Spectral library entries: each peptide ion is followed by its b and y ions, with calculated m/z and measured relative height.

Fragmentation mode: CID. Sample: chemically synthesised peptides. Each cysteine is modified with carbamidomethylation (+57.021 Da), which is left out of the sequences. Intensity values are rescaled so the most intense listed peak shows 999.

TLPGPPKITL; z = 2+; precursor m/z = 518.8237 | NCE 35
mz[215.139]=50 [b2]; mz[334.721]=20 [y6++]; mz[411.758]=999 [y8++]; mz[453.276]=30 [b9++];
mz[668.434]=20 [y6]; mz[822.508]=150 [y8]

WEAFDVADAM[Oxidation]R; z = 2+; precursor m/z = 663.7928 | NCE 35
mz[316.129]=370 [b2]; mz[322.154]=50 [y2]; mz[387.166]=250 [b3]; mz[393.191]=130 [y3];
mz[506.232]=130 [y9++]; mz[508.218]=280 [y4]; mz[534.235]=130 [b4]; mz[570.753]=20 [y10++];
mz[579.255]=669 [y5]; mz[649.262]=130 [b5]; mz[678.324]=290 [y6]; mz[748.330]=220 [b6];
mz[793.351]=519 [y7]; mz[819.367]=110 [b7]; mz[934.394]=110 [b8]; mz[940.419]=490 [y8];
mz[1005.431]=40 [b9]; mz[1011.456]=999 [y9]; mz[1140.499]=50 [y10]; mz[1152.467]=40 [b10]

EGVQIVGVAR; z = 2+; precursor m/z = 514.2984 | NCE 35
mz[175.119]=150 [y1]; mz[187.071]=50 [b2]; mz[246.156]=320 [y2]; mz[251.161]=20 [y5++];
mz[286.140]=120 [b3]; mz[345.224]=120 [y3]; mz[371.732]=80 [y7++]; mz[402.246]=999 [y4];
mz[414.198]=90 [b4]; mz[421.266]=120 [y8++]; mz[449.777]=100 [y9++]; mz[501.314]=799 [y5];
mz[527.282]=160 [b5]; mz[614.398]=380 [y6]; mz[626.351]=180 [b6]; mz[683.372]=110 [b7];
mz[742.457]=370 [y7]; mz[782.441]=100 [b8]; mz[841.525]=20 [y8]; mz[853.478]=90 [b9];
mz[898.547]=10 [y9]

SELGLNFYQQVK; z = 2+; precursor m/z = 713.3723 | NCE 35
mz[217.082]=60 [b2]; mz[246.181]=50 [y2]; mz[330.166]=100 [b3]; mz[374.240]=130 [y3];
mz[387.187]=80 [b4]; mz[500.271]=210 [b5]; mz[502.298]=240 [y4]; mz[520.282]=10 [y8++];
mz[548.793]=20 [y9++]; mz[605.335]=999 [y10++]; mz[614.314]=130 [b6]; mz[665.362]=509 [y5];
mz[761.383]=160 [b7]; mz[812.430]=460 [y6]; mz[924.446]=80 [b8]; mz[926.473]=869 [y7];
mz[1039.557]=140 [y8]; mz[1052.505]=110 [b9]; mz[1096.579]=450 [y9]; mz[1180.563]=70 [b10];
mz[1209.663]=90 [y10]; mz[1279.632]=310 [b11]

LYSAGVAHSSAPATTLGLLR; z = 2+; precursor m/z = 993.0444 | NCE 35
mz[364.187]=10 [b3]; mz[401.287]=20 [y3]; mz[458.309]=50 [y4]; mz[571.393]=30 [y5];
mz[591.314]=30 [b6]; mz[593.843]=10 [y12++]; mz[662.351]=140 [b7]; mz[672.440]=70 [y6];
mz[697.891]=60 [y14++]; mz[747.425]=50 [y15++]; mz[773.488]=70 [y7]; mz[775.936]=120 [y16++];
mz[799.410]=290 [b8]; mz[811.455]=140 [y17++]; mz[844.525]=50 [y8]; mz[849.446]=20 [b18++];
mz[854.971]=380 [y18++]; mz[886.442]=230 [b9]; mz[905.989]=10 [b19++]; mz[936.502]=90 [y19++];
mz[941.578]=989 [y9]; mz[973.474]=110 [b10]; mz[1012.615]=320 [y10]; mz[1044.511]=340 [b11];
mz[1099.647]=529 [y11]; mz[1141.564]=10 [b12]; mz[1186.679]=999 [y12]; mz[1212.601]=50 [b13];
mz[1313.648]=20 [b14]; mz[1323.738]=819 [y13]; mz[1394.775]=679 [y14]; mz[1414.696]=20 [b15];
mz[1493.844]=40 [y15]; mz[1527.780]=40 [b16]; mz[1550.865]=70 [y16]; mz[1697.886]=30 [b18];
mz[1708.934]=40 [y18]; mz[1810.970]=60 [b19]

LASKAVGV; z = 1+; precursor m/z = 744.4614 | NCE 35
mz[400.255]=130 [b4]; mz[471.293]=220 [b5]; mz[473.308]=40 [y5]; mz[560.340]=120 [y6];
mz[570.361]=999 [b6]; mz[627.382]=290 [b7]